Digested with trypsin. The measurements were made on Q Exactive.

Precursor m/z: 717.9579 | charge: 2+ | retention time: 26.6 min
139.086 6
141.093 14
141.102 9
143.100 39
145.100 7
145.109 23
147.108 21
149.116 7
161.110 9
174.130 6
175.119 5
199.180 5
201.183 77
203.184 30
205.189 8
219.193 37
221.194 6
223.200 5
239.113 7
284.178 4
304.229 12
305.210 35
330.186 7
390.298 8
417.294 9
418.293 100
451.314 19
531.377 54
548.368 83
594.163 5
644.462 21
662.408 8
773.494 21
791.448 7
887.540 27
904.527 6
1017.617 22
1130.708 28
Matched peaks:
ion	m/z
y1	451.31
y2	548.37
y3	662.41
y4	791.45
y5	904.53
y6	1017.62
b1	418.29
b2	531.38
b3	644.46
b4	773.49
b5	887.54
a1	390.30
whole tag	305.21
Best hit: [+304.2054]-ILIENPK[+304.2054] (0.50) / [+304.2054]-LLLENPK[+304.2054] (0.50)
Mass alone cannot separate the I and L versions.
Neutral mass: 1433.901 Da